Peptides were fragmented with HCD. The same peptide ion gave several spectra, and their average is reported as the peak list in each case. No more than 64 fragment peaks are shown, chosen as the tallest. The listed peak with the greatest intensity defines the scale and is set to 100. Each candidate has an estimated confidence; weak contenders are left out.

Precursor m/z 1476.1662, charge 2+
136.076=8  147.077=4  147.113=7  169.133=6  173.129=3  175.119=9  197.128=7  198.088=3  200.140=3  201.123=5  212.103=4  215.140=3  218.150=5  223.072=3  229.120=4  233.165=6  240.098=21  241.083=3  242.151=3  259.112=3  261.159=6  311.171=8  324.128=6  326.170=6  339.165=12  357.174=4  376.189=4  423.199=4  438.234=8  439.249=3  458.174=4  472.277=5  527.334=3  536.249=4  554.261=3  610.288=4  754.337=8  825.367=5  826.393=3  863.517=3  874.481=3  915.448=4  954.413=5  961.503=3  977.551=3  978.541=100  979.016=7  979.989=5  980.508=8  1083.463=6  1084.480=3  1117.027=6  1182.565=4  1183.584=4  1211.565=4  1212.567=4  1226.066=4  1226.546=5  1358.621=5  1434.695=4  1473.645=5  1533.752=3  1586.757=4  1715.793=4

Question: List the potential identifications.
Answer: EQVQSM(+15.99)GAEFLELDFKEEAGSGDGYAK
Est. probability: 99%

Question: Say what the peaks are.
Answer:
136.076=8 [Y immonium]  147.077=4 [?]  147.113=7 [y1]  169.133=6 [?]  173.129=3 [?]  175.119=9 [?]  197.128=7 [?]  198.088=3 [?]  200.140=3 [y2-H2O]  201.123=5 [y2-NH3]  212.103=4 [?]  215.140=3 [?]  218.150=5 [y2]  223.072=3 [?]  229.120=4 [?]  233.165=6 [?]  240.098=21 [b2-H2O]  241.083=3 [b2-NH3]  242.151=3 [?]  259.112=3 [?]  261.159=6 [?]  311.171=8 [?]  324.128=6 [?]  326.170=6 [?]  339.165=12 [b3-H2O]  357.174=4 [b3]  376.189=4 [internal LDF]  423.199=4 [?]  438.234=8 [y4]  439.249=3 [?]  458.174=4 [?]  472.277=5 [?]  527.334=3 [?]  536.249=4 [?]  554.261=3 [b5-H2O]  610.288=4 [y6]  754.337=8 [y8]  825.367=5 [y9]  826.393=3 [?]  863.517=3 [?]  874.481=3 [?]  915.448=4 [?]  954.413=5 [y10]  961.503=3 [?]  977.551=3 [?]  978.541=100 [?]  979.016=7 [?]  979.989=5 [?]  980.508=8 [?]  1083.463=6 [y11]  1084.480=3 [y11 13C]  1117.027=6 [y21(2+)]  1182.565=4 [?]  1183.584=4 [?]  1211.565=4 [y12]  1212.567=4 [y12 13C]  1226.066=4 [?]  1226.546=5 [?]  1358.621=5 [y13]  1434.695=4 [?]  1473.645=5 [y14]  1533.752=3 [?]  1586.757=4 [y15]  1715.793=4 [y16]

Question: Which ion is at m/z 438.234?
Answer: The signal at m/z 438.234 corresponds to y4, namely the last 4 residues (GYAK), charge 1+.

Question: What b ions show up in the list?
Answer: b3.